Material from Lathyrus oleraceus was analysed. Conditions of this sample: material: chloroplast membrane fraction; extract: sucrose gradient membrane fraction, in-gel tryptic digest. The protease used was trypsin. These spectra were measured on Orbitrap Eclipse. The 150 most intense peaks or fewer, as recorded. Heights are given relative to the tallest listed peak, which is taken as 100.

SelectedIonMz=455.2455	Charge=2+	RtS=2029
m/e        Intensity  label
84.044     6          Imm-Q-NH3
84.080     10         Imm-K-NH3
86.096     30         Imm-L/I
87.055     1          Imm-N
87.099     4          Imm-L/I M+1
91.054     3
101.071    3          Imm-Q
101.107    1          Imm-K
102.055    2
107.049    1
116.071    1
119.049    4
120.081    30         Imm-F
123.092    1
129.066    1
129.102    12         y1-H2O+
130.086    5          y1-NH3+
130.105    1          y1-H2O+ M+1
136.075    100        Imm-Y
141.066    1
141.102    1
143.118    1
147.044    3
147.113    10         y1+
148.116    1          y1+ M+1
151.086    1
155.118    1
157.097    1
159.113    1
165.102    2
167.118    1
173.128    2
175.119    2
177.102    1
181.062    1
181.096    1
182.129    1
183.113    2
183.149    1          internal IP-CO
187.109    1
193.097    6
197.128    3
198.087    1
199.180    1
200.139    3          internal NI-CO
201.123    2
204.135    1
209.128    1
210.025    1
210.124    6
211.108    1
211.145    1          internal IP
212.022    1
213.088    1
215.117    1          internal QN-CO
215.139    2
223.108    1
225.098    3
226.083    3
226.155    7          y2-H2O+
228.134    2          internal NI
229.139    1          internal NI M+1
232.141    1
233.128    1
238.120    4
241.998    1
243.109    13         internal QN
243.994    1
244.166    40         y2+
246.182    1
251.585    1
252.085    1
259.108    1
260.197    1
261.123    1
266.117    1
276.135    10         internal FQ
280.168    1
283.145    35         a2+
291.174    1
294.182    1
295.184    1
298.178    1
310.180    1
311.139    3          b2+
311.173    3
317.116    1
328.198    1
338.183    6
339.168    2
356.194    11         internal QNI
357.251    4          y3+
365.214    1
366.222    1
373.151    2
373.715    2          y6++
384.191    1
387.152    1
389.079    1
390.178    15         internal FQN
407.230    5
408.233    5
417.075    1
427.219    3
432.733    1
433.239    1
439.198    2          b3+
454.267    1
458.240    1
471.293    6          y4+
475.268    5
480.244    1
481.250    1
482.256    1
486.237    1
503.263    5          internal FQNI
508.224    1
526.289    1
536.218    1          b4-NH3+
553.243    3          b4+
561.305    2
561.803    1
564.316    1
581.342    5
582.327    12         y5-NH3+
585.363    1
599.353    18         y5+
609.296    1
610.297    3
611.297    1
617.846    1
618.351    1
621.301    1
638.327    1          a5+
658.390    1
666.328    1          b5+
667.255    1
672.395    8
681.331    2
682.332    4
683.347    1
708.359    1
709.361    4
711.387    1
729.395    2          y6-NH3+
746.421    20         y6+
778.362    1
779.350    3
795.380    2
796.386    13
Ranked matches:
- YFQNIPK: high, 98%
PTMs: none
Calculated mass: 908.4756 Da
Intensity explained: 70%
Backbone bonds with an ion: 6 of 6
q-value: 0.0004
Observed mass: 908.476 Da
Order taken from the database: none